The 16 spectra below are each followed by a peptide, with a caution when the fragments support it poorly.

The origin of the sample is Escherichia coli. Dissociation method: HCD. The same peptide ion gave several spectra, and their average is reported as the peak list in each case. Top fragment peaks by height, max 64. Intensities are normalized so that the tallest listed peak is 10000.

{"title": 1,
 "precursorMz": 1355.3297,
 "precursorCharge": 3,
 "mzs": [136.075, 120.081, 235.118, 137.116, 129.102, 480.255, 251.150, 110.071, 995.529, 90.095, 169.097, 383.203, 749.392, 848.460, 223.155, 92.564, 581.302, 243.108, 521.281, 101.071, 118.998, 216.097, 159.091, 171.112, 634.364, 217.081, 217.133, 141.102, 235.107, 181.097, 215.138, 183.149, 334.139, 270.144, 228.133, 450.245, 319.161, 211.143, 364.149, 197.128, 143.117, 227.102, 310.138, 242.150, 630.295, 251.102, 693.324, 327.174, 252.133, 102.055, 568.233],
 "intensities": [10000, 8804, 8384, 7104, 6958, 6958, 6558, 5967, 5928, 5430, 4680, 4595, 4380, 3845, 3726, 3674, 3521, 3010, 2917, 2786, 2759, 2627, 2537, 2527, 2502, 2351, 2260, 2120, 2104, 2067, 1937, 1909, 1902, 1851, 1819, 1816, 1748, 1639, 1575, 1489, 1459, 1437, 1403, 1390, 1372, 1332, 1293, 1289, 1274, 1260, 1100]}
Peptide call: HLAGAAIDVFPTEPATNSDPFTSPLCEFDNVLLTPHIGG (0.90)
Modifications: none | Formula: C183H275N45O58S | Monoisotopic mass: 4062.9673 Da | Matched intensity: 42% | Bonds covered: 10 of 38 | Species: Escherichia coli | Order taken from the database: H1-L2, A3-A5, P11-L33, H36-G39
Peak identities:
102.06: immonium E
110.07: immonium H
120.08: immonium F
223.16: a2
228.13: y3-H2O
242.15: int(LAG)
251.15: b2
252.13: int(PAT-H2O)
270.14: int(PAT)
383.20: y4
450.25: b5
480.26: y5
521.28: b6
581.30: y6
634.36: b7
749.39: b8
848.46: b9
995.53: b10

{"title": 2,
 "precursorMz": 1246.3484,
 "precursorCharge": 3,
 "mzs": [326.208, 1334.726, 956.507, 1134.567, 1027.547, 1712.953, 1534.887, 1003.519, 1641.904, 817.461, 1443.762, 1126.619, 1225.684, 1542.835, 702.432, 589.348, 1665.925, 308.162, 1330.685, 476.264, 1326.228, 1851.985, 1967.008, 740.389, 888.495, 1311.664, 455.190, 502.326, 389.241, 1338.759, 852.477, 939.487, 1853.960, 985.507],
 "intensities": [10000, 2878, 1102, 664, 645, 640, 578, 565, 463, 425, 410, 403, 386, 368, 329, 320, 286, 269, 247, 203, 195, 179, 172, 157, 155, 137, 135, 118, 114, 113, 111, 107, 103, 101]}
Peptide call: HGPLALIDADMPVIVVAPNNELLEKLKSNIEEVR (0.90)
Modifications: none | Formula: C166H278N44O51S | Monoisotopic mass: 3736.0233 Da | Matched intensity: 27% | Bonds covered: 12 of 33 | Species: Escherichia coli | Order taken from the database: H1-A5, P12-V13, P18-R34
Peak identities:
455.19: int(PNNE)
476.26: b5
589.35: b6
702.43: b7
817.46: b8
888.50: b9
956.51: y8-H2O
985.51: b10-H2O
1003.52: b10
1134.57: b11
1330.69: b13
1443.76: b14
1542.84: b15
1641.90: b16
1712.95: b17

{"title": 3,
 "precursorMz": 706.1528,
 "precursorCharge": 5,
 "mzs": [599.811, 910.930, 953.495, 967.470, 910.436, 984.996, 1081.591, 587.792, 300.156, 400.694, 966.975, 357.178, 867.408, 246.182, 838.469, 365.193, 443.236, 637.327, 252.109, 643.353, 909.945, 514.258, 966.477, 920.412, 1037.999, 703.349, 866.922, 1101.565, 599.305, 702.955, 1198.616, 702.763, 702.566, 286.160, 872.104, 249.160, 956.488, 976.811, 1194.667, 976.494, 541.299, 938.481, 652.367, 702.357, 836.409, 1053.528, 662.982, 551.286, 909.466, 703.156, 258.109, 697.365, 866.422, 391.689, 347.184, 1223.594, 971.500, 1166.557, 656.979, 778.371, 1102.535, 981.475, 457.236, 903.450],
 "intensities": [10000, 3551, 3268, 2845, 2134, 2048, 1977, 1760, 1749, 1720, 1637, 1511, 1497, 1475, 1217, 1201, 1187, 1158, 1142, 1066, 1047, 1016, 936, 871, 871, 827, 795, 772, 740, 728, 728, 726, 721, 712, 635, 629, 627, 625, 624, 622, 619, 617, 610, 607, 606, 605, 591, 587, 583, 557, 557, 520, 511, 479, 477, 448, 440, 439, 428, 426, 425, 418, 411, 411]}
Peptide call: HNLPHNSLN[Deamidated]FVFHGGSGSTAQEIKDSVSYGVVK (0.95)
Modifications: deamidation on N9 | Formula: C156H236N44O50 | Monoisotopic mass: 3525.7277 Da | Matched intensity: 34% | Bonds covered: 15 of 32 | Species: Escherichia coli | Order taken from the database: H1-N2, P4-H5, N9-F12, G15-E22, S26-V27, S28-V31, V32-K33
Peak identities:
246.18: y2
252.11: b2
300.16: b5++
347.18: b3-H2O
357.18: b6++
365.19: b3
391.69: b7-H2O++
400.69: b7++
457.24: b8++
541.30: y10++
599.31: b5
652.37: y6
838.47: y8
872.10: y25+++
953.50: y9
956.49: y19++
976.49: y20-NH3++
976.81: y28+++
985.00: y20++
1053.53: y21++
1081.59: y10
1194.67: y11

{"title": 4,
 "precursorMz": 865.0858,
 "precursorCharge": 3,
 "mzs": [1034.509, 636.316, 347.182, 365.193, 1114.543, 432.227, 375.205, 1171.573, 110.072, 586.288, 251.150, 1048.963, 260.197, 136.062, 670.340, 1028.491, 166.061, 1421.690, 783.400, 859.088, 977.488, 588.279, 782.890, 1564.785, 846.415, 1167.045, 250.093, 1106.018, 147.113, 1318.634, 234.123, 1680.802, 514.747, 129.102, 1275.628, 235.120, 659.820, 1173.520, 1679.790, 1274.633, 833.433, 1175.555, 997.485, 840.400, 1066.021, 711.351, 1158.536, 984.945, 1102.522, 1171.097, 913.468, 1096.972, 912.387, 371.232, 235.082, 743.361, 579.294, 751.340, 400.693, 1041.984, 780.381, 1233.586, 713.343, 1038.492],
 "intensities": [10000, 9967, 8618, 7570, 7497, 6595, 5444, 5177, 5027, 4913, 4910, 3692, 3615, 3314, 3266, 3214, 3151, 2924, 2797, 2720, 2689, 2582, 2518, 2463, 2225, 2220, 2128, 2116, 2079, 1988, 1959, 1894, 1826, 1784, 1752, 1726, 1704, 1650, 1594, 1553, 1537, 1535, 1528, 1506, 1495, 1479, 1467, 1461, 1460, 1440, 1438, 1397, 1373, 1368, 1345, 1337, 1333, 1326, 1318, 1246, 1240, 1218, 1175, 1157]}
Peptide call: HNLPHN[Deamidated]SLN[Deamidated]FVFHGGSGSTAQEIK (0.70); else HN[Deamidated]LPHNSLN[Deamidated]FVFHGGSGSTAQEIK (0.15)
Species: Escherichia coli
Peak identities, taking the likeliest candidate:
110.07: immonium H
129.10: y1-H2O
147.11: y1
235.08: b2-NH3
235.12: int(PH)
260.20: y2
347.18: b3-H2O
365.19: b3
371.23: y3-H2O
586.29: y12++
659.82: y13++
780.38: b13++
782.89: y15++
783.40: y15++ M+1
833.43: y8
840.40: y16++
859.09: p-H2O+++
977.49: y10
1034.51: y11
1106.02: y21-H2O++
1158.54: b10-H2O
1171.57: y12
1318.63: y13
1564.79: y15
1679.79: y16
1680.80: y16 M+1

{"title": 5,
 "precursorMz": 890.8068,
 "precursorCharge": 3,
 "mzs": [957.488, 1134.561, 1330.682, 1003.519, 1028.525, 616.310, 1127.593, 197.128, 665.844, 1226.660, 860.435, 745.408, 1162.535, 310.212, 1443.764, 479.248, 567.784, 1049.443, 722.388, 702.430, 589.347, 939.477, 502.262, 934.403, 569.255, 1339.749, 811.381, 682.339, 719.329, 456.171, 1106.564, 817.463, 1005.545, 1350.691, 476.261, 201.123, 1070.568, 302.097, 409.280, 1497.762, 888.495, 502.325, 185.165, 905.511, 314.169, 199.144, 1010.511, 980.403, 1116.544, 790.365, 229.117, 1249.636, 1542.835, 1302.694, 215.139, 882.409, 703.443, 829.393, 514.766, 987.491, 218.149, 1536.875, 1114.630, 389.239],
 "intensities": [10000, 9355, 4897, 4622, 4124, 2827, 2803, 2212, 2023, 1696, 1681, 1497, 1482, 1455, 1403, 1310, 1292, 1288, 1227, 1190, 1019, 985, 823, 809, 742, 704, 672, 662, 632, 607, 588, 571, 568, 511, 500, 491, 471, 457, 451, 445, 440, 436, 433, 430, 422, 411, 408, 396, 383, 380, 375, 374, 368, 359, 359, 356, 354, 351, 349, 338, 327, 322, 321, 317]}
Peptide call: HGPLALIDADMPVIVVAPN[Deamidated]N[Deamidated]ELLEK (0.99)
Modifications: deamidation on N19 and deamidation on N20 | Formula: C120H196N28O38S | Monoisotopic mass: 2669.3986 Da | Matched intensity: 51% | Bonds covered: 13 of 24 | Species: Escherichia coli | Order taken from the database: H1-A5, V16-E21, L23-K25
Peak identities:
197.13: int(PV)
199.14: int(VV)
201.12: int(ID-CO)
229.12: int(ID)
302.10: int(DAD)
310.21: int(PVI)
389.24: y3
409.28: int(PVIV)
476.26: b5
502.26: b10++
502.33: y4
567.78: b11++
589.35: b6
616.31: b12++
665.84: b13++
702.43: b7
703.44: b7 M+1
722.39: b14++
817.46: b8
888.50: b9
1003.52: b10
1106.56: a11
1116.54: b11-H2O
1134.56: b11
1302.69: a13
1330.68: b13
1443.76: b14
1542.84: b15

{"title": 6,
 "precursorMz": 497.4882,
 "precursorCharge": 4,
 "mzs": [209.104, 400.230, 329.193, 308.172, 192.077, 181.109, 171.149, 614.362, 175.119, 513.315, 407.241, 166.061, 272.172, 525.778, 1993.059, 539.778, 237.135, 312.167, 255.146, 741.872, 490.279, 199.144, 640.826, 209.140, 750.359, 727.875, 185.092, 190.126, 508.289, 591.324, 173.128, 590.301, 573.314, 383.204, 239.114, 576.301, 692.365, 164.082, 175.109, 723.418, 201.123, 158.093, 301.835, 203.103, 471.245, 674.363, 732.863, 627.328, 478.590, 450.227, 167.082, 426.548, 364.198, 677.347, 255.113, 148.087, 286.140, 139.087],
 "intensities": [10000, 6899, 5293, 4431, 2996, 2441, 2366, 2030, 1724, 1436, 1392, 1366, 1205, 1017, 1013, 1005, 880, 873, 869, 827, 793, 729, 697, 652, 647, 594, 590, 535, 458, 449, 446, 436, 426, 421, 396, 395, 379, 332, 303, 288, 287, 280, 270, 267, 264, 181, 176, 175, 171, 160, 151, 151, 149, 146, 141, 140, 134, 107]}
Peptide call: HAH[Phospho]VVTTTT[Phospho]HKTLAGPR (0.25); else HAH[Phospho]VVTT[Phospho]TTHKTLAGPR (0.25); else HAH[Phospho]VVTTT[Phospho]THKTLAGPR (0.25); else HAH[Phospho]VVT[Phospho]TTTHKTLAGPR (0.10)
Species: Escherichia coli
Peak identities, taking the likeliest candidate:
158.09: y1-NH3
171.15: int(VV-CO)
173.13: int(VT-CO)
175.11: int(TT-CO)
175.12: y1
181.11: a2
185.09: int(TT-H2O)
199.14: int(VV)
201.12: int(VT)
203.10: int(TT)
209.10: b2
255.15: y2-NH3
272.17: y2
312.17: y3-NH3
329.19: y3
383.20: y4-NH3
400.23: y4
513.32: y5
614.36: y6

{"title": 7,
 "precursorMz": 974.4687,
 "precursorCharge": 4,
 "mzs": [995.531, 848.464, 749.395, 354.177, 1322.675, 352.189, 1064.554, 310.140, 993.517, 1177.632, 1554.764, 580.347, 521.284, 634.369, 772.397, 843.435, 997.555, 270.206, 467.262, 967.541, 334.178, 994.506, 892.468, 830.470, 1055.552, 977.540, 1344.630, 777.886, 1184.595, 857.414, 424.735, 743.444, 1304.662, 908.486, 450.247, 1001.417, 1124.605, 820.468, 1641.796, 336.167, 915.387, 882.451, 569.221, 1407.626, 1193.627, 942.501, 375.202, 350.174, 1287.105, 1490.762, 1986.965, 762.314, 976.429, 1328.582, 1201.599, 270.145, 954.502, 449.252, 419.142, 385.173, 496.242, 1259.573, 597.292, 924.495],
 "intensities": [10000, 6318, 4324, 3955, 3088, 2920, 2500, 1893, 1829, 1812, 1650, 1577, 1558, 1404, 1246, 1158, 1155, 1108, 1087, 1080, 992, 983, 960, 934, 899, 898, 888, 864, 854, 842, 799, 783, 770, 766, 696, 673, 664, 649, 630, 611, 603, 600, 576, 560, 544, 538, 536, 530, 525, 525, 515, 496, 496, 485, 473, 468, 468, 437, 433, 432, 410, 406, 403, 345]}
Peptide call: HLAGAAIDVFPTEPATN[Deamidated]SDPFTSPLC[Carbamidomethyl]EFDNVLLTPH (0.99)
Modifications: deamidation on N17 and carbamidomethylation on C26 | Formula: C175H260N42O57S | Monoisotopic mass: 3893.8458 Da | Matched intensity: 63% | Bonds covered: 19 of 35 | Species: Escherichia coli | Order taken from the database: H1-A5, P11-T12, P14-A15, T16-D19, P20-T22, P24-L25, D29-V31, T34-H36
Peak identities:
270.15: int(PAT)
336.17: y3-H2O
354.18: y3
375.20: b8++
385.17: int(PATN[Deamidated])
419.14: int(TN[Deamidated]SD)
424.74: b9++
449.25: y4-H2O
450.25: b5
467.26: y4
496.24: int(PTEPA)
521.28: b6
580.35: y5
597.29: int(PTEPAT)
634.37: b7
749.40: b8
762.31: int(PLC[Carbamidomethyl]EFD)
777.89: y13++
820.47: a9
848.46: b9
908.49: y8
967.54: a10
995.53: b10
1055.55: y9
1184.60: y10
1193.63: b12
1287.11: y23++
1304.66: b13-H2O
1322.68: b13
1344.63: y11
1490.76: b15
1554.76: y13
1641.80: y14
1986.97: y17

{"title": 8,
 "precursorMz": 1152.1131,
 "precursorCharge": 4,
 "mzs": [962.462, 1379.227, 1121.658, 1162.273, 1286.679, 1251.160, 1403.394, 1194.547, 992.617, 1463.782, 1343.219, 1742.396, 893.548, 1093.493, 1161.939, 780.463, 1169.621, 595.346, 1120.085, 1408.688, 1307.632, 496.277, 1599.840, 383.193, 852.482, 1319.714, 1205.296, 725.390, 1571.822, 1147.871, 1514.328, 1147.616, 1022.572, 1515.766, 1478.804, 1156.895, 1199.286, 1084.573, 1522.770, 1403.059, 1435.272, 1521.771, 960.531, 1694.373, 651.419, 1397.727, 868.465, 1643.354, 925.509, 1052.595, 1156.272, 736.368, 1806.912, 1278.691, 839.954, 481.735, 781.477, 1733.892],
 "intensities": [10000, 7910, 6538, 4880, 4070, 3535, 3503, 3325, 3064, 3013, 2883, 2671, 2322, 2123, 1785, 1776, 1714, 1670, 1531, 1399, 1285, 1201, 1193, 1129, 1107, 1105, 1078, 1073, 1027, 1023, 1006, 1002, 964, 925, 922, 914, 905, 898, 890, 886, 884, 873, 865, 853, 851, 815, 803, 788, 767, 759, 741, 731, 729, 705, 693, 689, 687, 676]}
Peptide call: GVLKPGVELVEPTSGN[Deamidated]TGIALAYVAAARGYKLTLTMPETMSIER (0.99)
Modifications: deamidation on N16 | Formula: C204H338N52O64S2 | Monoisotopic mass: 4604.4234 Da | Matched intensity: 70% | Bonds covered: 25 of 43 | Species: Escherichia coli | Order taken from the database: G1-K4, P5-V7, T13-G15, T17-G18, A26-Y30, P37-E38, T39-R44
Peak identities:
383.19: int(PGVE)
481.74: y8++
496.28: int(PGVEL)
595.35: int(PGVELV)
651.42: b7
736.37: y6
780.46: b8
781.48: b8 M+1
893.55: b9
925.51: b19++
962.46: y8
992.62: b10
1084.57: y19++
1093.49: y9
1120.09: y20++
1121.66: b11
1147.62: p-H2O++++
1147.87: p-NH3++++
1162.27: y33+++
1169.62: y21++
1194.55: y10
1205.30: y34+++
1251.16: y22++
1286.68: y23++
1307.63: y11
1343.22: y24++
1403.39: y40+++
1408.69: y12
1435.27: y26++
1478.80: b30++
1514.33: y28++
1521.77: y13
1522.77: y13 M+1
1571.82: y29++
1694.37: y32++
1733.89: y33-H2O++

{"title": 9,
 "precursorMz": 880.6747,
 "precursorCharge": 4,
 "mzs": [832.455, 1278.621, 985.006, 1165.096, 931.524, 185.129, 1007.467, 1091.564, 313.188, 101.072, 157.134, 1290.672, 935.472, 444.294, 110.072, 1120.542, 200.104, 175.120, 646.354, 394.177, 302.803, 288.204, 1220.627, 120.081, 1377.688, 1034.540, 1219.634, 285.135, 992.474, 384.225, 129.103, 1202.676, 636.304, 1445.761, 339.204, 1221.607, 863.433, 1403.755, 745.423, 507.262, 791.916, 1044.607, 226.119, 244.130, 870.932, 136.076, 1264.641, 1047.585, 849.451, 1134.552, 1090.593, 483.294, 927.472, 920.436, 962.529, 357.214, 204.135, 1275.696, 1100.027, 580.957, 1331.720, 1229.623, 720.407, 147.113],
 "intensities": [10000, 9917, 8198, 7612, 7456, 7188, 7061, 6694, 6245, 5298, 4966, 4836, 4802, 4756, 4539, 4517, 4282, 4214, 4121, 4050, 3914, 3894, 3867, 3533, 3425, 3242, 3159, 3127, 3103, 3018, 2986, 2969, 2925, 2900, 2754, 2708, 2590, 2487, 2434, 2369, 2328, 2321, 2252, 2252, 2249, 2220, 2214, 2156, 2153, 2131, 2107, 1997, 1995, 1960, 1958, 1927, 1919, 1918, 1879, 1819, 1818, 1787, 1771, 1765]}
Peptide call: HFAATGKPLFSSHMIDLSEESLQEN[Deamidated]IEIC[Carbamidomethyl]SK (0.80); else HFAATGKPLFSSHMIDLSEESLQ[Deamidated]ENIEIC[Carbamidomethyl]SK (0.10)
Species: Escherichia coli
Peak identities, taking the likeliest candidate:
101.07: immonium Q
110.07: immonium H
120.08: immonium F
129.10: y1-H2O
147.11: y1
285.14: b2
394.18: y3
507.26: y4
580.96: b16+++
636.30: y5
870.93: b16++
927.47: b17++
1100.03: b20++
1134.55: b21-H2O++

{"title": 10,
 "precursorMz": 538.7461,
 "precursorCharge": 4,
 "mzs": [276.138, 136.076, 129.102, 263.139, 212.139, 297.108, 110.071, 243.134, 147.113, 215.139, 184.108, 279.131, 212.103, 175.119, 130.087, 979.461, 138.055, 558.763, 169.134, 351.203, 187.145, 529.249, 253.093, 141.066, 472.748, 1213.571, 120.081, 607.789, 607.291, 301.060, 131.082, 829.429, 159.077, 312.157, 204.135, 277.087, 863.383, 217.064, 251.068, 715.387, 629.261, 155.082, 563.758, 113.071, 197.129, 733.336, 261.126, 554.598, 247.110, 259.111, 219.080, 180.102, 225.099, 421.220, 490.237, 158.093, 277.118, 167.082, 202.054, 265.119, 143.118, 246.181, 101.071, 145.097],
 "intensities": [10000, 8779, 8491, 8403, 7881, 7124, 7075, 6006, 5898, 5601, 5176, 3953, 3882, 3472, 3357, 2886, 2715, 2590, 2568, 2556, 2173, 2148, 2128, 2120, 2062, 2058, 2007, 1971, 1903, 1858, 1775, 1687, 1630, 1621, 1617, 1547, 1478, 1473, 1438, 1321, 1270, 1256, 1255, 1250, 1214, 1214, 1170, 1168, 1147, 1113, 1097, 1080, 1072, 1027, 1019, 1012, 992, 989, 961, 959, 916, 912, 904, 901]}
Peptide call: GTAM[Oxidation]NPVDHPHGGGEGRN[Deamidated]FGK (0.90)
Modifications: oxidation on M4 and deamidation on N18 | Formula: C89H134N30O31S | Monoisotopic mass: 2150.9552 Da | Matched intensity: 33% | Bonds covered: 9 of 20 | Species: Escherichia coli | Order taken from the database: G1-T2, A3-N5, P6-V7, D8-H9, G12-N18
Peak identities:
110.07: immonium H
120.08: immonium F
129.10: y1-H2O
130.09: y1-NH3
131.08: a2
141.07: b2-H2O
147.11: y1
159.08: b2
204.14: y2
212.10: b3-H2O
312.16: int(PVD)
351.20: y3
490.24: y10++
554.60: y16+++
558.76: y11++
607.29: y12++
607.79: y12++ M+1
733.34: y14++
979.46: y10
1213.57: y12

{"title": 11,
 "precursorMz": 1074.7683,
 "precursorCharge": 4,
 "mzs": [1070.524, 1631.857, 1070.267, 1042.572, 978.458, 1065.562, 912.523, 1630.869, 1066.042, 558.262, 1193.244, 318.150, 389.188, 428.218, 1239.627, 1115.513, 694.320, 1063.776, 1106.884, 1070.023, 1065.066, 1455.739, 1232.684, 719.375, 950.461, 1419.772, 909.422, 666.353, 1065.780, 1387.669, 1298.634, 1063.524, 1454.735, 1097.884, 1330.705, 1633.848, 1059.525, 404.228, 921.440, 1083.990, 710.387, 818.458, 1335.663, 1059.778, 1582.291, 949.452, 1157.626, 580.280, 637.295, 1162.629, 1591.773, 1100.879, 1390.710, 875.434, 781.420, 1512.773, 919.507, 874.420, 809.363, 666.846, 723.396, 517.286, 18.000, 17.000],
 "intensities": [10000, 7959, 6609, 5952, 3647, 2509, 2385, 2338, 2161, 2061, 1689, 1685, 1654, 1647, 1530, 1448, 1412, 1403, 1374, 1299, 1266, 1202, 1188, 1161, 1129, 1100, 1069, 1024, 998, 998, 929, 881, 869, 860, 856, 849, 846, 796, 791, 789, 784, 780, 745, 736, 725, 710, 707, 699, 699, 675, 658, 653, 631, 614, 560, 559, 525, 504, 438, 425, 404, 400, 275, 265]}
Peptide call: HRDLLGATN[Deamidated]PANALAGTLRADYADSLTENGTHGSDSVESAAR (0.55); else HRDLLGATNPAN[Deamidated]ALAGTLRADYADSLTENGTHGSDSVESAAR (0.35)
Species: Escherichia coli
Peak identities, taking the likeliest candidate:
404.23: y4
558.26: y11++
637.30: y13++
666.85: b13++
694.32: y14++
719.38: y7
809.36: y16++
909.42: y18++
921.44: y9
978.46: y10
1059.53: b10-NH3
1065.56: b21++
1070.27: p-H2O++++
1070.52: p-NH3++++
1083.99: y21++
1106.88: b32+++
1115.51: y11
1193.24: b35+++
1390.71: b27++
1582.29: b31-H2O++

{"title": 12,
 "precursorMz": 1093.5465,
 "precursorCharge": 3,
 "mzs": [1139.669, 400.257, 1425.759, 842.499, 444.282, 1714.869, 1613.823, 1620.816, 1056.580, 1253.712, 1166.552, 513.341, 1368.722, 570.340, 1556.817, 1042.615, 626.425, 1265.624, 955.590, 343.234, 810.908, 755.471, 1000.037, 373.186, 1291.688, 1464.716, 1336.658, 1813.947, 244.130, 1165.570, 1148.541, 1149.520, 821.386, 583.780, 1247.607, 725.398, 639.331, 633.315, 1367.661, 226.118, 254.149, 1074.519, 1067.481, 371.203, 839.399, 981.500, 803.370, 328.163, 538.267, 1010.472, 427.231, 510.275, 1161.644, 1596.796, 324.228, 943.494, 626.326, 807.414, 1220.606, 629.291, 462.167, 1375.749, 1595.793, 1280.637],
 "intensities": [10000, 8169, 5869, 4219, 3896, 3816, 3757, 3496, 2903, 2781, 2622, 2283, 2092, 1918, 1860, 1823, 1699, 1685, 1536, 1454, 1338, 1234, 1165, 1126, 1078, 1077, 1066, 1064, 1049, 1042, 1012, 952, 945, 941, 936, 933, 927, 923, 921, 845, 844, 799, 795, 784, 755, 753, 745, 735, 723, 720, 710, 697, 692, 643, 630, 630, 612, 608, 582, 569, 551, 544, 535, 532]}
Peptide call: GVSFFN[Deamidated]SVGGNVVAQ[Deamidated]VTGMGDNPSLSELIGPVK (0.98)
Modifications: deamidation on N6 and deamidation on Q15 | Formula: C144H228N36O49S | Monoisotopic mass: 3277.6177 Da | Matched intensity: 68% | Bonds covered: 22 of 32 | Species: Escherichia coli | Order taken from the database: G1-S3, N6-V8, G9-N11, G20-D21, P31-K33
Peak identities:
226.12: b3-H2O
244.13: b3
254.15: int(GPV)
328.16: int(VGGN)
343.23: y3
373.19: b4-H2O
400.26: y4
510.28: a5
513.34: y5
538.27: b5
570.34: y11++
626.43: y6
755.47: y7
807.41: y16++
821.39: b8-H2O
839.40: b8
842.50: y8
955.59: y9
1042.62: y10
1067.48: b11
1139.67: y11
1148.54: b12-H2O
1149.52: b12-NH3
1166.55: b12
1247.61: b13-H2O
1253.71: y12
1265.62: b13
1336.66: b14
1425.76: y14
1556.82: y15
1596.80: y16-NH3
1613.82: y16
1714.87: y17
1813.95: y18

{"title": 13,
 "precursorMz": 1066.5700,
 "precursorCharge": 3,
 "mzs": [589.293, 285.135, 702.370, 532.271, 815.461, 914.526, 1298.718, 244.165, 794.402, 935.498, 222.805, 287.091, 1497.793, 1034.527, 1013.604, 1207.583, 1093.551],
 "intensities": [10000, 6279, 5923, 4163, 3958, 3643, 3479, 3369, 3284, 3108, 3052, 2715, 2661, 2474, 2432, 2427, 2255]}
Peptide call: HFGPTQVLHN[Deamidated]IDLNIAQGEVVVIIGPSGSGK (0.45); else HFGPTQVLHNIDLN[Deamidated]IAQGEVVVIIGPSGSGK (0.40)
Species: Escherichia coli
Peak identities, taking the likeliest candidate:
285.14: b2
532.27: y6
589.29: y7
702.37: y8
794.40: b14++
815.46: y9
914.53: y10
1013.60: y11
1034.53: b19-H2O++
1298.72: y14
1497.79: y16

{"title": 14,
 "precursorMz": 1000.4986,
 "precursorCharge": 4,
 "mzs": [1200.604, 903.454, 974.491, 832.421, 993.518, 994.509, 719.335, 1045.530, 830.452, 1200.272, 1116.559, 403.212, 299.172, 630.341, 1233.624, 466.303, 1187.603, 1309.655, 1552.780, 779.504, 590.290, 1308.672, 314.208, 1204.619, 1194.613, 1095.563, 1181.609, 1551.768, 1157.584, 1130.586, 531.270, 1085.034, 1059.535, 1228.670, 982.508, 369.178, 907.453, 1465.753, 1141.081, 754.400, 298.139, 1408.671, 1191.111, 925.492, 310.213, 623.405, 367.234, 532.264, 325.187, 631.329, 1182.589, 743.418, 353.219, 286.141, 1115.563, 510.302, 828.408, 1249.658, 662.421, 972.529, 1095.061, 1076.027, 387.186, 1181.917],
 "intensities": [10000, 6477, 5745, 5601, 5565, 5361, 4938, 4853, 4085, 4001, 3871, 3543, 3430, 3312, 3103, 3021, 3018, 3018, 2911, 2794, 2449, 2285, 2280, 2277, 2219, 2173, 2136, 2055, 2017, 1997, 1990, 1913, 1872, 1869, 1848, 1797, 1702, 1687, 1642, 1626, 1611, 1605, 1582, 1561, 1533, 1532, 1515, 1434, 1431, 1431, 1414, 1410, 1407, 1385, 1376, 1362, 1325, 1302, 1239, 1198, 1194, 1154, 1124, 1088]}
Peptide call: GIDQVGLAVAEM[Oxidation]DRVTQQNAALVEESAAAAAALEEQASR (0.90)
Modifications: oxidation on M12 | Formula: C165H276N50O63S | Monoisotopic mass: 3997.9651 Da | Matched intensity: 33% | Bonds covered: 10 of 38 | Species: Escherichia coli | Order taken from the database: G1-D3, Q4-M12, D13-A27, E35-R39
Peak identities:
286.14: b3
590.29: y5
719.34: y6
832.42: y7
903.45: y8
974.49: y9
1045.53: y10
1116.56: y11
1182.59: b12-H2O
1187.60: y12
1200.60: b12
1552.78: b15-H2O

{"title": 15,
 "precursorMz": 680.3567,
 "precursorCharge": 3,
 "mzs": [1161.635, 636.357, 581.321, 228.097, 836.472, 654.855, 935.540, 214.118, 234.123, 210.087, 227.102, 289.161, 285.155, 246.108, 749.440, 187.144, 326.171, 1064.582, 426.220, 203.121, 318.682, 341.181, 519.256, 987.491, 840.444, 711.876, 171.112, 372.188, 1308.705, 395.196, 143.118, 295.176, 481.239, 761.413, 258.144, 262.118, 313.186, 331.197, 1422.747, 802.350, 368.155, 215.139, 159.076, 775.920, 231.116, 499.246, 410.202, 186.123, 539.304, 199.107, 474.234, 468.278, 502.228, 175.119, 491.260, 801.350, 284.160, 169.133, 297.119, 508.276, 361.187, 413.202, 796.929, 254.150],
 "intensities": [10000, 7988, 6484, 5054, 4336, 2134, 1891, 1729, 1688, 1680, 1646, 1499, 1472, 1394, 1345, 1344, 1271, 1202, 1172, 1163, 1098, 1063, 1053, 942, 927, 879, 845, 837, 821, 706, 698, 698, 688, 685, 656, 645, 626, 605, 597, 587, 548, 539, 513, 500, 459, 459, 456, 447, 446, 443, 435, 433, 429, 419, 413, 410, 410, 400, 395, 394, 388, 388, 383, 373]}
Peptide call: GSTLSAVN[Deamidated]FPEVSLPLHGGR (0.99)
Modifications: deamidation on N8 | Formula: C90H143N25O29 | Monoisotopic mass: 2038.0484 Da | Matched intensity: 70% | Bonds covered: 12 of 19 | Species: Escherichia coli | Order taken from the database: G1-T3, L4-N8
Peak identities:
143.12: int(AV-CO)
159.08: int(SA)
171.11: int(AV)
175.12: y1
187.14: int(TL-CO)
199.11: int(PE-CO)
215.14: int(TL)
227.10: int(PE)
228.10: b3-H2O
246.11: b3
258.14: int(SAV)
289.16: y3
318.68: y6++
326.17: int(PEV)
341.18: b4-H2O
413.20: int(PEVS)
426.22: y4
468.28: y9++
499.25: b6-H2O
539.30: y5
581.32: y11++
636.36: y6
654.86: y12++
749.44: y7
836.47: y8
935.54: y9
1064.58: y10
1161.64: y11
1308.71: y12

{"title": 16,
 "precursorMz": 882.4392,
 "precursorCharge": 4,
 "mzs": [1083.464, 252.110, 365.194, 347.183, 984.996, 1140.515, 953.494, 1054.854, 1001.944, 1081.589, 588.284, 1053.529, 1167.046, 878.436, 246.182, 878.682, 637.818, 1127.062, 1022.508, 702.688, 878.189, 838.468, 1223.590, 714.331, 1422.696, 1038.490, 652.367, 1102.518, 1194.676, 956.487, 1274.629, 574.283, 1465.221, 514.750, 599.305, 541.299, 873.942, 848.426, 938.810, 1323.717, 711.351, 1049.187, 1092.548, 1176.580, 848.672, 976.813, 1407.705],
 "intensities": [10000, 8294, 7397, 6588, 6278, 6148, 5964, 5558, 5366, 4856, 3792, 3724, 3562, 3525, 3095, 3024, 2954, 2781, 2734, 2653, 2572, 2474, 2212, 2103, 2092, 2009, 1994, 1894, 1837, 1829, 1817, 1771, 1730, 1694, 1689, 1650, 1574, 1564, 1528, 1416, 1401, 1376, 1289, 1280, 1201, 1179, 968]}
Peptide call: HNLPHN[Deamidated]SLNFVFHGGSGSTAQEIKDSVSYGVVK (0.80); else HNLPHNSLN[Deamidated]FVFHGGSGSTAQEIKDSVSYGVVK (0.15)
Species: Escherichia coli
Peak identities, taking the likeliest candidate:
246.18: y2
252.11: b2
347.18: b3-H2O
365.19: b3
514.75: b9++
541.30: y10++
588.28: b10++
599.31: b5
637.82: b11++
652.37: y6
702.69: y21+++
711.35: b12++
714.33: b6
838.47: y8
878.19: p-NH3++++
878.44: p-NH3++++ M+1
878.68: p-NH3++++ M+2
953.49: y9
956.49: y19++
976.81: y28+++
985.00: y20++
1022.51: y29+++
1038.49: b20++
1053.53: y21++
1054.85: y30+++
1081.59: y10
1092.55: y31+++
1102.52: b21++
1127.06: y22++
1167.05: b22++
1194.68: y11
1223.59: b23++
1274.63: b11
1323.72: y12